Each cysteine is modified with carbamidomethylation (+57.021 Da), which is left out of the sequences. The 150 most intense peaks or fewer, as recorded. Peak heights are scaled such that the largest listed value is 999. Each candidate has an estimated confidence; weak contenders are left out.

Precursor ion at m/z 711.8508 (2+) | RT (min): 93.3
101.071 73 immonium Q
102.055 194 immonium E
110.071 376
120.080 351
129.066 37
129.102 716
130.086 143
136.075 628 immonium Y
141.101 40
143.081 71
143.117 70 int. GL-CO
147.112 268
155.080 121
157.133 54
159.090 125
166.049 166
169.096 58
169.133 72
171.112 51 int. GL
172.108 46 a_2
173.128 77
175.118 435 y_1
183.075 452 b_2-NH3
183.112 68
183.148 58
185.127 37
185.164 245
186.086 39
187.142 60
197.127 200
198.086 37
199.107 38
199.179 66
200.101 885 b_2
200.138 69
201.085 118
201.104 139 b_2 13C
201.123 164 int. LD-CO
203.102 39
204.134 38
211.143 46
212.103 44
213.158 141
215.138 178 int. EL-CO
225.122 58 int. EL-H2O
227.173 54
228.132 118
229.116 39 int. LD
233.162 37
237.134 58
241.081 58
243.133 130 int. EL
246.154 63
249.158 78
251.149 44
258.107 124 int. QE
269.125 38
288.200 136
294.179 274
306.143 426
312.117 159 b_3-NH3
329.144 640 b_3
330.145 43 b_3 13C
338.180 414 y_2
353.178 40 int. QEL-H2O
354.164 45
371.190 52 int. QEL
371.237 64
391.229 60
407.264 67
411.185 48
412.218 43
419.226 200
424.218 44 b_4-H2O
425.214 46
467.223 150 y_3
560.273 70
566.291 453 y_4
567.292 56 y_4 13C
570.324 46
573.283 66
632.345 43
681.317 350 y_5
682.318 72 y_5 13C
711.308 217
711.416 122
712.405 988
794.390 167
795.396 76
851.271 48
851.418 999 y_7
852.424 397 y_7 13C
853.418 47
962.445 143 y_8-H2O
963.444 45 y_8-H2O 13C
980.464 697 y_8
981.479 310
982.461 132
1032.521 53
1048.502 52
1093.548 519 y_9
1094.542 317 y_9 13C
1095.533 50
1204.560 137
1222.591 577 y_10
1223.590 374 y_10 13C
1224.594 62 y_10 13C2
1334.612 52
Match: AQELEGLDVEYR at M+1
ID confidence: 0.90
Runners-up: LSLEEETM[+15.9949]WLR (0.05)
The evidence is split between these peptides.
Monoisotopic mass: 1420.6834 Da
Explained intensity: 54%
Measured neutral mass: 1421.687 Da (M+1 peak)
Order taken from the database: A1-Q2, G6-L7

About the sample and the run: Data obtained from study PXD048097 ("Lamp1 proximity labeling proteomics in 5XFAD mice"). Organism: Mus musculus. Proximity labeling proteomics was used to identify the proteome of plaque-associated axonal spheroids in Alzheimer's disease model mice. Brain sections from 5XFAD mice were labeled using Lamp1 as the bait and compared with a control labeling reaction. Sample conditions: treatment: proximity labeling with Lamp1 bait. enzyme=trypsin. Which instrument and fragmentation? Q Exactive and HCD.